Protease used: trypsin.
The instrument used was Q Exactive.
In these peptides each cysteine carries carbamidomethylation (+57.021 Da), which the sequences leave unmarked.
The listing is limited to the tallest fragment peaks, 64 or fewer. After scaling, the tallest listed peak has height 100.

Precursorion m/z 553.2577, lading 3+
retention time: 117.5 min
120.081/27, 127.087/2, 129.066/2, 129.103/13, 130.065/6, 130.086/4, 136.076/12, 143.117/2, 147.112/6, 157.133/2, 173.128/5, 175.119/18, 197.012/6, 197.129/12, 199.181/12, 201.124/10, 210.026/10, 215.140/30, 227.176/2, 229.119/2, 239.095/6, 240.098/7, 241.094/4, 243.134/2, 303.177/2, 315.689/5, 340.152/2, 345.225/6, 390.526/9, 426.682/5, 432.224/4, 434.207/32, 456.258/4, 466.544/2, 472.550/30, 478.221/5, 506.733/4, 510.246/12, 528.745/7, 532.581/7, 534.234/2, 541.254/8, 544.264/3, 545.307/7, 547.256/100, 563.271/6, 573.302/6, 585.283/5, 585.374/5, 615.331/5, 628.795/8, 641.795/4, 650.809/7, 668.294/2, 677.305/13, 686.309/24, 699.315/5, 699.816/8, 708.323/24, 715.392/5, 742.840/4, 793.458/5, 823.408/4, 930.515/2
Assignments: {"175.119": "y1 +R", "345.225": "y3 +LG", "478.221": "y9^2", "528.745": "y10^2 +T", "585.283": "y11^2 +I", "650.809": "y12^2 +M", "434.207": "y12^3", "708.323": "y13^2 +D", "472.550": "y13^3", "510.246": "y14^3 +I", "243.134": "b2 +EI", "641.795": "y12-H2O^2", "699.315": "y13-H2O^2", "699.816": "y13-NH3^2", "340.152": "b3-H2O", "215.140": "a2", "547.256": "parent-H2O^3", "201.124": "int(ID-CO)", "229.119": "int(ID)", "120.081": "imm(F)"}
Candidate: EIDMITGFPAAELGR with a calcium ion in place of two protons (+37.947 Da); the site is not settled (90%)
Observed mass: 1656.751 Da